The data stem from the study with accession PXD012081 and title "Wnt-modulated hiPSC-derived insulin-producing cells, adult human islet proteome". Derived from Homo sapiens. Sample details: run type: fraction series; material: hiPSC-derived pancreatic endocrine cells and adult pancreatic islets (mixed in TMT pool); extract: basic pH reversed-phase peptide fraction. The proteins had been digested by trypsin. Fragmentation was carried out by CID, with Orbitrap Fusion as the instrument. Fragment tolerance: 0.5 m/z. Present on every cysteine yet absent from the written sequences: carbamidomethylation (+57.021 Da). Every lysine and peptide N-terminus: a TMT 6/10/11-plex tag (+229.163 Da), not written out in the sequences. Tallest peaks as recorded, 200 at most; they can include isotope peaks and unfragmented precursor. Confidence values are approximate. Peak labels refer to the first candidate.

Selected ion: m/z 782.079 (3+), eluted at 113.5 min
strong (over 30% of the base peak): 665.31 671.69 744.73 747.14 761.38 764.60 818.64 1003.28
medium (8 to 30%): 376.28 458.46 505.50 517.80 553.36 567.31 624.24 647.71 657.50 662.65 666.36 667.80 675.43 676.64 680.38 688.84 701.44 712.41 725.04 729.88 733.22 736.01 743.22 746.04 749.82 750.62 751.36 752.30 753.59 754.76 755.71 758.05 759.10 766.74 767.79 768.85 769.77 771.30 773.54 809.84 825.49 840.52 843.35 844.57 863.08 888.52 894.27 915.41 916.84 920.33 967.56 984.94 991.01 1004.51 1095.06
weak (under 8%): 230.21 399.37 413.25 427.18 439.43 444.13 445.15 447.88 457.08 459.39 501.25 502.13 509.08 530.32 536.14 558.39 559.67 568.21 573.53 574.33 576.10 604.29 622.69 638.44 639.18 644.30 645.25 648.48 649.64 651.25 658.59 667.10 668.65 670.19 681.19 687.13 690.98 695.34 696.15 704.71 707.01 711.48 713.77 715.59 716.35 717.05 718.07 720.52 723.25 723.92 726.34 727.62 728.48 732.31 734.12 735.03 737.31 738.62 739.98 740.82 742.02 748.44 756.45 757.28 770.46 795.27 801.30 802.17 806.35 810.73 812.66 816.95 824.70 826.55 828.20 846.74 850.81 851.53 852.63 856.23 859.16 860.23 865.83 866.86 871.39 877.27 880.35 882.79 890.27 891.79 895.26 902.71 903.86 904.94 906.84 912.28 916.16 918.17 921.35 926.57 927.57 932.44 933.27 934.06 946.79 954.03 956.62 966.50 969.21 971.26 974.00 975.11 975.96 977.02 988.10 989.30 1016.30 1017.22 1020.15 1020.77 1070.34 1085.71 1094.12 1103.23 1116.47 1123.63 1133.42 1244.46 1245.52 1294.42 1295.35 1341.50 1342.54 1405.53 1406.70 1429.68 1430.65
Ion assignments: 376.28 y1 | 505.50 y2 | 665.31 y3 | 915.41 y5 | 458.46 y5++ | 671.69 y9++ | 751.36 y10++ | 894.27 y13++ | 558.39 b3 | 657.50 b4 | 843.35 b6 | 1003.28 b7 | 1429.68 b11 | 840.52 b13++ | 920.33 b14++ | 984.94 b15++ | 761.38 y4-NH3 | 825.49 b6-H2O | 658.59 b4 M+1 | 666.36 y3 M+1 | 826.55 b6-H2O M+1 | 1430.65 b11 M+1
Interpretation: SQIVSVCPPMTHLCEK (99%)
Elemental formula: C95[13C]8H172N24[15N]2O29S3 | Explained intensity: 25% | Bond coverage: 8 of 15 | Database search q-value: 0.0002 | Taxon: Homo sapiens | Residues the ladder does not order: S1-I3, S5-V6, P8-T11, H12-L13